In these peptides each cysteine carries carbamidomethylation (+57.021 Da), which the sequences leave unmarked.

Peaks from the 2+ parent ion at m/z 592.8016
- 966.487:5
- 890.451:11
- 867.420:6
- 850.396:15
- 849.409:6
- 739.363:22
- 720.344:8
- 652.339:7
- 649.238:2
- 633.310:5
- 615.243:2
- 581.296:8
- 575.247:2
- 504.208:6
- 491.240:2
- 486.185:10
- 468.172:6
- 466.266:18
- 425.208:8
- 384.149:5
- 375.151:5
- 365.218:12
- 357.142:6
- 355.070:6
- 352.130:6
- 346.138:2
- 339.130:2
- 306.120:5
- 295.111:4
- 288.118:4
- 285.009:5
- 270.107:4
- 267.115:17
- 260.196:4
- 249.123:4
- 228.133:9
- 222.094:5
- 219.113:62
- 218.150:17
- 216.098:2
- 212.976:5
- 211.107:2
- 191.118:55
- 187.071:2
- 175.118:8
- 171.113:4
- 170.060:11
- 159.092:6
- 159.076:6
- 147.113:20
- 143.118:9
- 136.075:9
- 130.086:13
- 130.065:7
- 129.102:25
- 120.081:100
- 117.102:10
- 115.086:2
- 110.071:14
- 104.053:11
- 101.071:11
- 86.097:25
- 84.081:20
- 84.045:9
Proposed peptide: FAVQSADTFAK
Match confidence: near certain
Close rivals: none found
Modified residues: none; Chemical formula: C54H81N13O17; Backbone bonds with an ion: 8 of 10; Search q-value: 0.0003; Order taken from the database: F1-A2, S5-A6
Marked peaks:
- 966.487:5 y9
- 890.451:11 unknown
- 867.420:6 y8
- 850.396:15 y8-NH3
- 849.409:6 y8-H2O
- 739.363:22 y7
- 720.344:8 unknown
- 652.339:7 unknown
- 649.238:2 unknown
- 633.310:5 unknown
- 615.243:2 unknown
- 581.296:8 y5
- 575.247:2 unknown
- 504.208:6 unknown
- 491.240:2 unknown
- 486.185:10 unknown
- 468.172:6 unknown
- 466.266:18 y4
- 425.208:8 y8-H2O^2+
- 384.149:5 unknown
- 375.151:5 internal-SADT
- 365.218:12 y3
- 357.142:6 unknown
- 355.070:6 unknown
- 352.130:6 unknown
- 346.138:2 unknown
- 339.130:2 unknown
- 306.120:5 unknown
- 295.111:4 unknown
- 288.118:4 internal-ADT
- 285.009:5 unknown
- 270.107:4 internal-ADT-H2O
- 267.115:17 unknown
- 260.196:4 unknown
- 249.123:4 internal-TF
- 228.133:9 internal-VQ
- 222.094:5 unknown
- 219.113:62 b2
- 218.150:17 y2
- 216.098:2 internal-QS
- 212.976:5 unknown
- 211.107:2 unknown
- 191.118:55 a2
- 187.071:2 internal-AD
- 175.118:8 unknown
- 171.113:4 internal-AV
- 170.060:11 unknown
- 159.092:6 unknown
- 159.076:6 internal-SA
- 147.113:20 y1
- 143.118:9 internal-AV-CO
- 136.075:9 unknown
- 130.086:13 y1-NH3
- 130.065:7 unknown
- 129.102:25 y1-H2O
- 120.081:100 Imm-F
- 117.102:10 unknown
- 115.086:2 unknown
- 110.071:14 unknown
- 104.053:11 unknown
- 101.071:11 Imm-Q
- 86.097:25 unknown
- 84.081:20 Imm-K-NH3
- 84.045:9 Imm-Q-NH3

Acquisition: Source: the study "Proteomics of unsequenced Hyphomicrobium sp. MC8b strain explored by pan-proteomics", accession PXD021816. The origin of the sample is Hyphomicrobium sp. MC8b. Enzyme: trypsin. Spectra from Q Exactive HF.